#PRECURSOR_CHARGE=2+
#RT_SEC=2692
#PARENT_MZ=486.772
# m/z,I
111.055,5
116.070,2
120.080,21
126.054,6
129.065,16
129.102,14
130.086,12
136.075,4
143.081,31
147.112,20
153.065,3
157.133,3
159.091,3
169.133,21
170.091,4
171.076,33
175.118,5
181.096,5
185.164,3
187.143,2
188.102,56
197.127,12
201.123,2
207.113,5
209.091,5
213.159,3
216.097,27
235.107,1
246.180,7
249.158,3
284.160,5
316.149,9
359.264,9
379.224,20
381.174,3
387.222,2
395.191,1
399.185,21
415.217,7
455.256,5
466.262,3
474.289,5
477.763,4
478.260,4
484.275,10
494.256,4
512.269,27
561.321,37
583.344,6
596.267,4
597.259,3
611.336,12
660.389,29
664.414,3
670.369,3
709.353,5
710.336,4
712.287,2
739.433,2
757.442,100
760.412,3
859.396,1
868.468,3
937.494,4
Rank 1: NTPVSDLVK (very high)
Formula: C42H73N11O15; Theoretical neutral mass: 971.5288 Da; Share of listed intensity explained: 69%; Cleavages seen: 7 of 8; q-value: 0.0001; Stretches of unproven order: N1-T2
Explained peaks: 129.102 -> y1-H2O, 130.086 -> y1-NH3, 147.112 -> y1, 169.133 -> int(PV-CO), 185.164 -> int(LV-CO), 188.102 -> a2, 197.127 -> int(PV), 213.159 -> int(LV), 216.097 -> b2, 246.180 -> y2, 284.160 -> int(PVS), 316.149 -> int(SDL), 359.264 -> y3, 379.224 -> y7²⁺, 395.191 -> b4-NH3, 399.185 -> int(PVSD), 415.217 -> int(VSDL), 474.289 -> y4, 477.763 -> precursor-H2O²⁺, 478.260 -> precursor-NH3²⁺, 512.269 -> int(PVSDL), 561.321 -> y5, 596.267 -> b6-H2O, 611.336 -> int(PVSDLV), 660.389 -> y6, 709.353 -> b7-H2O, 710.336 -> b7-NH3, 739.433 -> y7-H2O, 757.442 -> y7

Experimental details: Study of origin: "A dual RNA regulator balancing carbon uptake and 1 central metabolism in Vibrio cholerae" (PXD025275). The sample derives from Vibrio cholerae O1 biovar El Tor str. N16961. Sample details: material: cell lysate immunoprecipitate; genotype: wild type with SPA-tagged vcdP over-expression plasmid; treatment: anti-FLAG pull-down; medium: LB; time: mid-log phase. Proteins were digested with trypsin. Fragmentation: HCD; instrument: Q Exactive Plus.